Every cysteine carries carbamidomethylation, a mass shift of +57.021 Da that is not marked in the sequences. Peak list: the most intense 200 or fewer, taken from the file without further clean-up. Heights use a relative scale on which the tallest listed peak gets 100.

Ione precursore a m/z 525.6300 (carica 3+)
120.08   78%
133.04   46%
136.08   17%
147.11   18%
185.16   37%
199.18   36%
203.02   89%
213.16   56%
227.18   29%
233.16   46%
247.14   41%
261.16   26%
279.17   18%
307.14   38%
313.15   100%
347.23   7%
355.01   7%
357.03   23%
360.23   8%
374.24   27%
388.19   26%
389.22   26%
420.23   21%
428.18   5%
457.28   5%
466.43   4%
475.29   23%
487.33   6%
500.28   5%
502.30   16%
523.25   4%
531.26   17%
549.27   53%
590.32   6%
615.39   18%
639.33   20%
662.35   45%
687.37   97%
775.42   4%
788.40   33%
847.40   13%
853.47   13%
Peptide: IIFLQICPDGASIK
Conf.: 0.90
Other possibilities: none
Formula: C72H119N17O20S
Calculated monoisotopic mass: 1573.8538 Da
Explained intensity: 38%
Residues the ladder does not order: G10-A11, S12-I13
Ions assigned: 147.11 -> y1 +K, 347.23 -> y3 +SI, 475.29 -> y5 +GA, 590.32 -> y6 +D, 687.37 -> y7 +P, 847.40 -> y8 +C, 227.18 -> b2 +II, 374.24 -> b3 +F, 487.33 -> b4 +L, 615.39 -> b5 +Q, 457.28 -> y5-H2O, 199.18 -> a2, 389.22 -> internal FLQ, 428.18 -> internal PDGAS, 502.30 -> internal IFLQ, 120.08 -> imm(F), 133.04 -> imm(C(cam))

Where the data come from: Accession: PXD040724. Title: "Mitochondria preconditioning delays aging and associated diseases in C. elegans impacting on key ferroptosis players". Organism: Caenorhabditis elegans. The study asks whether mild iron depletion, through frataxin silencing or the iron chelator bipyridine, protects C. elegans against hypoxia-, age- and proteotoxicity-induced neuromuscular decline, possibly by counteracting ferroptosis. Proteomics of worm lysates was used to examine the mechanism. Sample details: material: whole worms; extract: tryptic digest of worm lysate. Digested with trypsin. Data acquired on Q Exactive.